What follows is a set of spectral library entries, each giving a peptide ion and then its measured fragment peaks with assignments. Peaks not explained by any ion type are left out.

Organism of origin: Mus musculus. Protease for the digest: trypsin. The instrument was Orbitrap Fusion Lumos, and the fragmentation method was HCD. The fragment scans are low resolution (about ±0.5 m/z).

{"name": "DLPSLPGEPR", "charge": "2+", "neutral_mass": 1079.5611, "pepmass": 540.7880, "ions": [[555.30,1.00,"y5"],[201.18,0.50,"a2"],[157.16,0.47,"y1-H2O"],[852.45,0.40,"y8"],[426.70,0.29,"y8^2+"],[755.40,0.25,"y7"],[272.18,0.24,"y2"],[556.32,0.23,"y5 M+1"],[298.19,0.18,"a3"],[175.16,0.16,"y1"],[853.44,0.14,"y8 M+1"],[668.37,0.14,"y6"],[229.16,0.10,"b2"],[531.83,0.09,"precursor-H2O^2+"],[395.25,0.09,"b4-H2O"],[835.43,0.09,"y8-NH3"],[756.40,0.08,"y7 M+1"],[791.44,0.08,"b8-H2O"],[278.20,0.08,"y5^2+"],[458.23,0.07,"y4"],[413.17,0.07,"b4"]]}
Certainty: confident, 99%

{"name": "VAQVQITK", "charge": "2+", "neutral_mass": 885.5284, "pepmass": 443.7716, "ions": [[143.11,1.00,"a2"],[787.45,0.71,"y7"],[588.38,0.59,"y5"],[716.42,0.57,"y6"],[248.16,0.47,"y2"],[171.15,0.45,"b2"],[147.13,0.41,"y1"],[361.21,0.37,"y3"],[129.15,0.33,"y1-H2O"],[489.31,0.33,"y4"],[299.19,0.32,"b3"],[788.48,0.26,"y7 M+1"],[472.28,0.23,"y4-NH3"],[589.36,0.18,"y5 M+1"],[698.38,0.16,"y6-H2O"],[717.39,0.13,"y6 M+1"],[471.27,0.12,"y4-H2O"],[398.21,0.12,"b4"],[343.29,0.11,"y3-H2O"],[770.47,0.11,"y7-NH3"],[230.17,0.10,"y2-H2O"]]}
Certainty: confident, 99%

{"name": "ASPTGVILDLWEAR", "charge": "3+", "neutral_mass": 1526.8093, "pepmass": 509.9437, "ions": [[159.15,1.00,"immonium W"],[561.11,0.56,"y4"],[789.44,0.29,"y6"],[674.34,0.20,"y5"],[246.22,0.18,"y2"],[375.12,0.17,"y3"],[513.24,0.13,"b6"],[790.44,0.12,"y6 M+1"],[175.22,0.12,"y1"],[562.25,0.11,"y4 M+1"],[902.49,0.10,"y7"],[131.07,0.10,"a2"],[229.17,0.07,"y2-NH3"],[675.34,0.07,"y5 M+1"],[495.30,0.07,"b6-H2O"],[626.35,0.06,"b7"],[414.22,0.06,"b5"],[256.15,0.05,"b3"]]}
Certainty: confident, 99%

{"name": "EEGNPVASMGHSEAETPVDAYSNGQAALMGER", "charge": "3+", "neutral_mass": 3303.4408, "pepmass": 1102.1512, "ions": [[1133.57,1.00,"y11"],[1046.52,0.51,"y10"],[1296.64,0.49,"y12"],[932.47,0.49,"y9"],[747.43,0.47,"y7"],[1482.69,0.40,"y14"],[1678.84,0.37,"y16"],[1134.56,0.37,"y11 M+1"],[676.31,0.36,"y6"],[1367.69,0.36,"y13"],[492.24,0.33,"y4"],[361.19,0.29,"y3"],[1679.81,0.29,"y16 M+1"],[605.32,0.29,"y5"],[412.20,0.24,"b4-H2O"],[1483.68,0.22,"y14 M+1"],[175.23,0.21,"y1"],[1368.67,0.21,"y13 M+1"],[1297.67,0.21,"y12 M+1"],[875.50,0.18,"y8"],[1096.49,0.17,"precursor-H2O^3+"],[1179.47,0.16,"b12-NH3"],[1525.71,0.16,"b15"],[259.16,0.15,"b2"],[1116.53,0.15,"y11-NH3"],[231.21,0.15,"a2"],[933.58,0.15,"y9 M+1"],[748.42,0.15,"y7 M+1"],[1438.49,0.15,"y28^2+"],[1626.79,0.15,"b16"],[1047.49,0.15,"y10 M+1"],[1396.73,0.12,"b14"]]}
Certainty: confident, 98%

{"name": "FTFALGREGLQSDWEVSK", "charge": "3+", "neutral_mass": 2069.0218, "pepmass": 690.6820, "ions": [[911.83,1.00,"y16^2+"],[838.14,0.75,"y15^2+"],[221.18,0.66,"a2"],[802.63,0.51,"y14^2+"],[234.23,0.41,"y2"],[648.39,0.35,"y5"],[249.20,0.33,"b2"],[745.80,0.31,"y13^2+"],[333.22,0.26,"y3"],[159.14,0.21,"immonium W"],[231.14,0.20,"b2-H2O"],[850.43,0.12,"y7"],[462.33,0.12,"y4"],[216.13,0.12,"y2-H2O"],[315.17,0.12,"y3-H2O"],[961.92,0.11,"y17^2+"],[763.40,0.09,"y6"],[396.20,0.09,"b3"],[467.21,0.08,"b4"],[902.80,0.08,"y16-H2O^2+"]]}
Certainty: confident, 99%